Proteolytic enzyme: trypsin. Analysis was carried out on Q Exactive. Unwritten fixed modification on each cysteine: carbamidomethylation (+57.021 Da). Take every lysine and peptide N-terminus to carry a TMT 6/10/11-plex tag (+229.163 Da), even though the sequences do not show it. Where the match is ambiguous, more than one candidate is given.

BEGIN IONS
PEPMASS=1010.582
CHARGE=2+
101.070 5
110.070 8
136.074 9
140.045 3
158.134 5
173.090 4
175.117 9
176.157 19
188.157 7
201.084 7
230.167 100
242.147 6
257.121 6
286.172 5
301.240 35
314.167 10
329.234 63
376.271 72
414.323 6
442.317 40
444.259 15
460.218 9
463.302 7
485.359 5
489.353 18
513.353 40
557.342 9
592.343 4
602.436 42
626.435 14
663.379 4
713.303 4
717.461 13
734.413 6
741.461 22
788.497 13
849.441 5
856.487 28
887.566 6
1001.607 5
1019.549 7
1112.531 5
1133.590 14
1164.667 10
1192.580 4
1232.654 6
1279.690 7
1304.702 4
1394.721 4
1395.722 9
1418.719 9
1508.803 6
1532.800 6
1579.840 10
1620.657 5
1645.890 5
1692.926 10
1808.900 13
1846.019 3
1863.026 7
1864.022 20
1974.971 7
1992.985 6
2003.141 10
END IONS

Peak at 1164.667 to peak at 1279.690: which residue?
The peaks are 115.023 apart, matching aspartate (D) with residue mass 115.027.

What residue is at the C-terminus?
K (lysine).

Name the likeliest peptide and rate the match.
VLALDDYNVADLIK (confidence 99%)

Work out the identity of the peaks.
imm(Y) = 136.074 | tag ion = 230.167 | a1 = 301.240 | b1 = 329.234 | y1 = 376.271 | a2 = 414.323 | b2 = 442.317 | a3 = 485.359 | y2 = 489.353 | b3 = 513.353 | y3 = 602.436 | b4 = 626.435 | y4 = 717.461 | b5 = 741.461 | y5 = 788.497 | b6 = 856.487 | y6 = 887.566 | y7 = 1001.607 | b7 = 1019.549 | b8 = 1133.590 | y8 = 1164.667 | b9 = 1232.654 | y9 = 1279.690 | y10 = 1394.721 | b11 = 1418.719